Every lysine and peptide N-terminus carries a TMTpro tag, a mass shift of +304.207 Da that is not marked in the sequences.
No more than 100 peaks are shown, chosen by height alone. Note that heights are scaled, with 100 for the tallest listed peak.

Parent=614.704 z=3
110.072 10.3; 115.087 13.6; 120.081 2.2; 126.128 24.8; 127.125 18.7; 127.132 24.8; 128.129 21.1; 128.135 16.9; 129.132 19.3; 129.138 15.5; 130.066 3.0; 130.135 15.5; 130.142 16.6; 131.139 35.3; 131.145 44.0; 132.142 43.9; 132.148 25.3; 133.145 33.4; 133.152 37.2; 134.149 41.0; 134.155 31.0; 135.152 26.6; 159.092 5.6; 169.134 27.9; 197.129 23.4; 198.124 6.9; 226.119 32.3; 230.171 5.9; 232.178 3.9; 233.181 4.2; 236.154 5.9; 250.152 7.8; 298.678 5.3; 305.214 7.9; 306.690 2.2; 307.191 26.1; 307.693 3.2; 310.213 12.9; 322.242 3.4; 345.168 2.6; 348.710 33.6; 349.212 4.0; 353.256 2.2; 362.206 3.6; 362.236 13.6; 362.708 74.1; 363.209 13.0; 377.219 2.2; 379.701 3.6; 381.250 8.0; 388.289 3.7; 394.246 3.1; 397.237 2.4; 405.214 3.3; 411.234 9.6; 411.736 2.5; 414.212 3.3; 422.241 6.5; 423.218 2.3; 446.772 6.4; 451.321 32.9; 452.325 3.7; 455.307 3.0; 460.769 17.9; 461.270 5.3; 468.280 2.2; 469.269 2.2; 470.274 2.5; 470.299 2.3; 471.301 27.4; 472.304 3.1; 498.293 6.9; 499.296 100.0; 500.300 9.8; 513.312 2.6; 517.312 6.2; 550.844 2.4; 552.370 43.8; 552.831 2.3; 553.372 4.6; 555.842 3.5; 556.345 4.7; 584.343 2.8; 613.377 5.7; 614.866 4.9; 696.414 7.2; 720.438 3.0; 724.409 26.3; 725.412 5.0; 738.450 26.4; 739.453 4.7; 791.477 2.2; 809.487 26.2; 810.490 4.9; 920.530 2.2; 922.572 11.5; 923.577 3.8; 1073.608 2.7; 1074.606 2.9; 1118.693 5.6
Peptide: GHPQPVIAWTK
Match probability: 0.99
Lower-ranked matches: nothing close
PTMs: only the fixed ones | Chemical formula: C74[13C]14H138N18[15N]4O20 | Matched intensity: 85% | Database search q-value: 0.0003 | Protein: Peroxidasin homolog (Pxdn, Q3UQ28) | Residues: 455-465 | Organism: Mus musculus | Precursor neutral mass: 1841.090 Da | Residues whose order the peaks leave open: none
Labelled peaks: 451.321 = y1 | 552.370 = y2 | 738.450 = y3 | 809.487 = y4 | 922.572 = y5 | 1118.693 = y7 | 362.236 = b1 | 499.296 = b2 | 250.152 = b2^2 | 298.678 = b3^2 | 724.409 = b4 | 362.708 = b4^2 | 411.234 = b5^2 | 920.530 = b6 | 460.769 = b6^2 | 517.312 = b7^2 | 552.831 = b8^2 | 720.438 = y3-H2O | 791.477 = y4-H2O | 550.844 = y7-H2O^2 | 471.301 = a2 | 696.414 = a4 | 169.134 = PV-CO internal | 197.129 = PV internal | 198.124 = PQ-CO internal | 226.119 = PQ internal | 310.213 = PVI internal | 381.250 = PVIA internal | 422.241 = PQPV internal | 110.072 = immonium H | 159.092 = immonium W | 305.214 = whole tag | 126.128 = tag reporter | 127.125 = tag reporter | 127.132 = tag reporter | 128.129 = tag reporter | 128.135 = tag reporter | 129.132 = tag reporter | 129.138 = tag reporter | 130.135 = tag reporter | 130.142 = tag reporter | 131.139 = tag reporter | 131.145 = tag reporter | 132.142 = tag reporter | 132.148 = tag reporter | 133.145 = tag reporter | 133.152 = tag reporter | 134.149 = tag reporter | 134.155 = tag reporter | 135.152 = tag reporter | 363.209 = b4^2 13C | 411.736 = b5^2 13C | 452.325 = y1 13C | 461.270 = b6^2 13C | 472.304 = a2 13C | 500.300 = b2 13C | 553.372 = y2 13C | 725.412 = b4 13C | 739.453 = y3 13C | 810.490 = y4 13C | 923.577 = y5 13C

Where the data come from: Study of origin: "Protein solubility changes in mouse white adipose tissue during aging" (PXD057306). Species: Mus musculus. Sample conditions: run type: fraction series; material: white adipose tissue; fraction: basic pH reverse phase fraction 40. Digestion protease: trypsin. The measurements used Q Exactive HF as the mass spectrometer and HCD for fragmentation.